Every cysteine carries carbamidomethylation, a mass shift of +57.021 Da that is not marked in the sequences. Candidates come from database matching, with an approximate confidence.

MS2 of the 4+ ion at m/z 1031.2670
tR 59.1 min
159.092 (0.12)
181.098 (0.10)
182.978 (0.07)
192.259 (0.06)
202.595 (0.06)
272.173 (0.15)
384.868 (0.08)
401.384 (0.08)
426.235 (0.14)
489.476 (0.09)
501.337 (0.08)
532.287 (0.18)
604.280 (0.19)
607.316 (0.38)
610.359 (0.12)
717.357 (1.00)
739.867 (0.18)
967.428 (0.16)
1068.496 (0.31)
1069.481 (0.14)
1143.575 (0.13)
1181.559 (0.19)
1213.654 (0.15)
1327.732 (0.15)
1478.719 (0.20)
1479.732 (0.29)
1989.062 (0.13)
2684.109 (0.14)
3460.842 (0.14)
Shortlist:
1) PGSGSAFIPTINAITTSQDLQWMVQPTVITSM(ox)SNPYPR, 60%
2) something unlisted, 40%
Precursor neutral mass: 4121.039 Da
What each peak is: 159.092 imm(W) | 272.173 y(2) | 426.235 int. PTIN | 532.287 y(4) | 610.359 int. PTINAI | 717.357 b(8) | 739.867 y(13)^2+ | 967.428 y(8) | 1181.559 y(10) | 1478.719 y(13) | 1479.732 y(13) M+1

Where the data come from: Source organism: Homo sapiens. Precursor fragmentation: HCD.